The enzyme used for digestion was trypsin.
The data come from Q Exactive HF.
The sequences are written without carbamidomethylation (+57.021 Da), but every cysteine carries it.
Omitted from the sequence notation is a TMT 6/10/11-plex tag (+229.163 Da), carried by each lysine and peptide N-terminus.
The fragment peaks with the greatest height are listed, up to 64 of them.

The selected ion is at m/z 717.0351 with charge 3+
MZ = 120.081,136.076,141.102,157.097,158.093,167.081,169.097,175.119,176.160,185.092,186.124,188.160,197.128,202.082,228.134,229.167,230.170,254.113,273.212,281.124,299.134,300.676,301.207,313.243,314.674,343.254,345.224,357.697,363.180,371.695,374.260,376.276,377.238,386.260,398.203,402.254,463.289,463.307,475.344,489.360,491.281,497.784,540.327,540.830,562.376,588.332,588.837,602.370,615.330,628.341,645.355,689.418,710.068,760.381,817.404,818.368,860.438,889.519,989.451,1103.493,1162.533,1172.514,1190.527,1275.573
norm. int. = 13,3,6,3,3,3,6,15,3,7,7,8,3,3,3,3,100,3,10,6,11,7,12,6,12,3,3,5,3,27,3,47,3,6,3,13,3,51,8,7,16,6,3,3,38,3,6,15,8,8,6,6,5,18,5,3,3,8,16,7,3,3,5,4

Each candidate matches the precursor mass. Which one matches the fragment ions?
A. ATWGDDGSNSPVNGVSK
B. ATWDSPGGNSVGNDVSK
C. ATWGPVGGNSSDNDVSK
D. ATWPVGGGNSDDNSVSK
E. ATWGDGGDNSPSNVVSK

The peptide is ATWGDGGDNSPSNVVSK (E).

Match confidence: 99%
Fragment annotation: 376.276 (y1 +K) | 463.307 (y2 +S) | 562.376 (y3 +V) | 301.207 (b1 +A) | 402.254 (b2 +T) | 588.332 (b3 +W) | 645.355 (b4 +G) | 760.381 (b5 +D) | 817.404 (b6 +G) | 989.451 (b8 +GD) | 1103.493 (b9 +N) | 1190.527 (b10 +S) | 1172.514 (b10-18) | 273.212 (a1) | 374.260 (a2) | 1162.533 (a10) | 281.124 (int(NSP-18)) | 299.134 (int(NSP)) | 398.203 (int(PSNV)) | 230.170 (tag ion)